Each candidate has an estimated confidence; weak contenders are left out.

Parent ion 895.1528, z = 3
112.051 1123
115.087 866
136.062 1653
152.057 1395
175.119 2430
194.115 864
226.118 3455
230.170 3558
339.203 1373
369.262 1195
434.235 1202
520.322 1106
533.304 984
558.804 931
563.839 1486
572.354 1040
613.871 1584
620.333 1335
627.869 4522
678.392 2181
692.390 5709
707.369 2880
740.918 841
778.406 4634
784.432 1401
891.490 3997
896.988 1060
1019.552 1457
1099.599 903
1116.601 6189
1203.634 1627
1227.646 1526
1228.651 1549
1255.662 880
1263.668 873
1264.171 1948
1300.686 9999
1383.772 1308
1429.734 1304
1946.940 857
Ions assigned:
y1 +R	175.119
y4 +AST	434.235
y5 +V	533.304
y6 +S	620.333
y7 +S	707.369
y8 +A	778.406
y9 +L	891.490
y10 +Q	1019.552
y11 +P	1116.601
y11(2+)	558.804
y12 +S	1203.634
y13 +P	1300.686
y14 +E	1429.734
y19	1946.940
b1(2+) +[+304.2071]-K[+304.2071]	369.262
b4(2+) +TSN	520.322
b5(2+) +S	563.839
b6(2+) +Q	627.869
b7 +E	1383.772
b7(2+)	692.390
b8(2+) +P	740.918
b9(2+) +S	784.432
b11(2+) +PQ	896.988
int PQ	226.118
int PQL	339.203
Best hit: [+304.2071]-K[+304.2071]TSNSQEPSPQLASSVASTR (confidence 99%)
Mods: a TMTpro tag on the N-terminus and a TMTpro tag on K1 | Calculated monoisotopic mass: 2682.4434 Da | Error: -2.5 ppm | Backbone bonds with an ion: 15 of 19 | Source protein: Isoform 6 of PDZ and LIM domain protein 5 (PDLIM5, Q96HC4-6) | Species: Homo sapiens | Precursor neutral mass: 2682.437 Da | Order taken from the database: T2-N4, A17-T19

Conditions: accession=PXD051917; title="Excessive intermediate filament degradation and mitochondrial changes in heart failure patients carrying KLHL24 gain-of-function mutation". Organism of origin: Homo sapiens. Digestion enzyme: trypsin. The measurements used Orbitrap Exploris 480 as the mass spectrometer and HCD for fragmentation.